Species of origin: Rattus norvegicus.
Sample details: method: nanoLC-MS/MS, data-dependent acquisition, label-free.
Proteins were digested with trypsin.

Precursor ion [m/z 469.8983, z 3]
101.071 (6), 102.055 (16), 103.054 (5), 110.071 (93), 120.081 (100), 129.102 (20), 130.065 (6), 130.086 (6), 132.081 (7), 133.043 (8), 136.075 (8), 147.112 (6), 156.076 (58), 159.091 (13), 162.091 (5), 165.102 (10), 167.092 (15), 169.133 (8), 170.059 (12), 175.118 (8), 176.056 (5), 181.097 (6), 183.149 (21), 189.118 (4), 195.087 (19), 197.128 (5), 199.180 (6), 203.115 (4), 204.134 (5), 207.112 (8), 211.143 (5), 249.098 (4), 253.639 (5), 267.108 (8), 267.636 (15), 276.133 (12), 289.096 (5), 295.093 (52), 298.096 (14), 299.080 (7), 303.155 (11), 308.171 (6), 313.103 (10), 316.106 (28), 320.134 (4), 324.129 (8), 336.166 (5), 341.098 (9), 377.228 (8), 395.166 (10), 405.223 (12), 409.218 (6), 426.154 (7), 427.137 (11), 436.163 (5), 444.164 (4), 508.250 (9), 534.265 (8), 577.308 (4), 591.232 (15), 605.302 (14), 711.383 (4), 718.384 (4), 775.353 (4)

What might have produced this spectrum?
VPLGHEAIFQC[Carbamidomethyl]H, secure

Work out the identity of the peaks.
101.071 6 imm. Q
102.055 16 imm. E
103.054 5 n/a
110.071 93 imm. H
120.081 100 imm. F
129.102 20 n/a
130.065 6 n/a
130.086 6 n/a
132.081 7 n/a
133.043 8 imm. C(cam)
136.075 8 n/a
147.112 6 n/a
156.076 58 y1
159.091 13 n/a
162.091 5 n/a
165.102 10 n/a
167.092 15 int(GH-CO)
169.133 8 a2
170.059 12 n/a
175.118 8 n/a
176.056 5 n/a
181.097 6 n/a
183.149 21 int(PL-CO)
189.118 4 n/a
195.087 19 int(GH)
197.128 5 b2
199.180 6 n/a
203.115 4 n/a
204.134 5 n/a
207.112 8 n/a
211.143 5 int(PL)
249.098 4 int(HE-H2O)
253.639 5 n/a
267.108 8 int(HE)
267.636 15 n/a
276.133 12 int(FQ)
289.096 5 int(QC[Carbamidomethyl])
295.093 52 n/a
298.096 14 y2-H2O
299.080 7 n/a
303.155 11 n/a
308.171 6 int(LGH)
313.103 10 n/a
316.106 28 y2
320.134 4 n/a
324.129 8 int(GHE)
336.166 5 n/a
341.098 9 n/a
377.228 8 n/a
395.166 10 int(GHEA)
405.223 12 int(PLGH)
409.218 6 n/a
426.154 7 y3-H2O
427.137 11 y3-NH3
436.163 5 int(FQC[Carbamidomethyl])
444.164 4 y3
508.250 9 n/a
534.265 8 int(PLGHE)
577.308 4 n/a
591.232 15 y4
605.302 14 int(PLGHEA)
711.383 4 n/a
718.384 4 n/a
775.353 4 y6

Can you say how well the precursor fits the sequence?
The error is -2.4 ppm, given a calculated m/z of 469.8994.